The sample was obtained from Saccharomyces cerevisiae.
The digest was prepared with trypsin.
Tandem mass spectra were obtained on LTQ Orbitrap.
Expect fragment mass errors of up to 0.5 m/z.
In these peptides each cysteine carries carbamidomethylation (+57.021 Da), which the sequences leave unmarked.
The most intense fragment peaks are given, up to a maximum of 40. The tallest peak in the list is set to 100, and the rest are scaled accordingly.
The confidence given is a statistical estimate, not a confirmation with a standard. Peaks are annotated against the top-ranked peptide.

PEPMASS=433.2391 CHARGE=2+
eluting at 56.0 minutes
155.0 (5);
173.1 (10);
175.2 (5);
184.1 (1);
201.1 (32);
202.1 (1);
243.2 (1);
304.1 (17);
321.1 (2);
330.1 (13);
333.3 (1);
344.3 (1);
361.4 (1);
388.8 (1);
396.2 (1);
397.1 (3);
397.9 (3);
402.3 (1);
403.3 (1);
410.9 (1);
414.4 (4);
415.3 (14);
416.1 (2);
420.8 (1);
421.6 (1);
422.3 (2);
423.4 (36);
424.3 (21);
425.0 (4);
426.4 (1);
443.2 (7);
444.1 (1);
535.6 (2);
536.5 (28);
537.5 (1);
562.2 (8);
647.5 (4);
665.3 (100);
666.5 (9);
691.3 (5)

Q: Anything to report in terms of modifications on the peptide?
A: Yes, it bears a heavy SILAC label on R7.

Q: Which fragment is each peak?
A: 423.4 y3 +LER[Label:13C(6)], 536.5 y4 +I, 665.3 y5 +E, 201.1 b2 +AE, 330.1 b3 +E, 443.2 b4 +I, 647.5 y5-H2O, 173.1 a2, 415.3 a4, 444.1 b4 isotope, 537.5 y4 isotope, 666.5 y5 isotope

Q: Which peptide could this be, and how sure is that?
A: AEEILER[Label:13C(6)]
Match confidence: 98%

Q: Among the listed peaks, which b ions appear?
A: b2, b3 and b4.

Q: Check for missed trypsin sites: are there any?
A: The peptide contains none.